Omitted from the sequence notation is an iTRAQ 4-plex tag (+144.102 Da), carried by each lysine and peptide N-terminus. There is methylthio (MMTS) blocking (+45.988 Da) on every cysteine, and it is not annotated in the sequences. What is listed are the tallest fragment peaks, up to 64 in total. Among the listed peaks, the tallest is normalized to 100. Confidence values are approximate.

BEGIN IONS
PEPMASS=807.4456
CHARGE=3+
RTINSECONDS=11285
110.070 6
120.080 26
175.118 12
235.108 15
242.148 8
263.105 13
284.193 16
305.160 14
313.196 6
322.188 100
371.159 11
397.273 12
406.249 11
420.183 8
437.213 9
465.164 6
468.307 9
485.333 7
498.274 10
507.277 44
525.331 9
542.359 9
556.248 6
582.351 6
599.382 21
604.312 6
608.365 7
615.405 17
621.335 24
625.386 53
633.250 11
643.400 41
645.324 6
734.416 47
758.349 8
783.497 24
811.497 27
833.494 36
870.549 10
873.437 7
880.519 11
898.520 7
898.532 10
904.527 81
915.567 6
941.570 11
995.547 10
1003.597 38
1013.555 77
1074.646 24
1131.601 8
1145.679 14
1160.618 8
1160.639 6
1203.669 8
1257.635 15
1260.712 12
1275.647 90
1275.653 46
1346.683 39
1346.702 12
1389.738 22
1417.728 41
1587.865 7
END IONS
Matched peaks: 120.08 (immonium F), 175.12 (y1), 235.11 (int DF-CO), 242.15 (int LAG), 263.11 (int DF), 305.16 (y2-NH3), 313.20 (b5-H2O 2+), 322.19 (y2), 371.16 (int PASD), 397.27 (b2-NH3), 406.25 (b7 2+), 420.18 (y3-NH3), 437.21 (y3), 465.16 (int SDFD), 468.31 (b3-NH3), 485.33 (b3), 498.27 (b9-H2O 2+), 507.28 (b9 2+), 525.33 (b4-NH3), 542.36 (b4), 604.31 (y5-NH3), 615.41 (a5), 621.34 (y5), 625.39 (b5-H2O), 633.25 (int PASDFD), 643.40 (b5), 734.42 (y6), 783.50 (a7), 811.50 (b7), 833.49 (y7), 880.52 (b8-H2O), 898.52 (b8), 904.53 (y8), 995.55 (b9-H2O), 1003.60 (y9), 1013.56 (b9), 1074.65 (y10), 1145.68 (y11), 1160.62 (b10), 1257.64 (b11-H2O), 1260.71 (y12), 1275.65 (b11), 1346.68 (b12), 1389.74 (y13-H2O), 1417.73 (b13)
Candidate: RLAGTPASDFDAAVAVLIADFR, secure
Modifications: only the fixed ones
Formula: C106[13C]3H174N29[15N]O32
Intensity explained: 84%
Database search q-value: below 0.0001
Taxon: Acidithiobacillus ferrooxidans

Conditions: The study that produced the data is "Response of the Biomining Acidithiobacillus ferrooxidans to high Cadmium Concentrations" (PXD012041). Organism of origin: Acidithiobacillus ferrooxidans ATCC 53993. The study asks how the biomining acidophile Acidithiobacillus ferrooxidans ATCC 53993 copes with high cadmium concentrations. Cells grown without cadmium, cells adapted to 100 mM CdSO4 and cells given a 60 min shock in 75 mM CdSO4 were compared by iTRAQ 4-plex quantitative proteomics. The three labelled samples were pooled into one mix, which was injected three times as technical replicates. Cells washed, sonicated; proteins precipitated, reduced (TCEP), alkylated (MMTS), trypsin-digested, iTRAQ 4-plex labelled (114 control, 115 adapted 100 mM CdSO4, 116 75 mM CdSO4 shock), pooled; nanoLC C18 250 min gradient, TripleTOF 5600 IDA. Experimental condition: strain: ATCC 53993; material: cells; itraq mix: control (114), adapted to 100 mM CdSO4 (115), 60 min shock in 75 mM CdSO4 (116). The sample was digested using trypsin. The instrument used was TripleTOF 5600.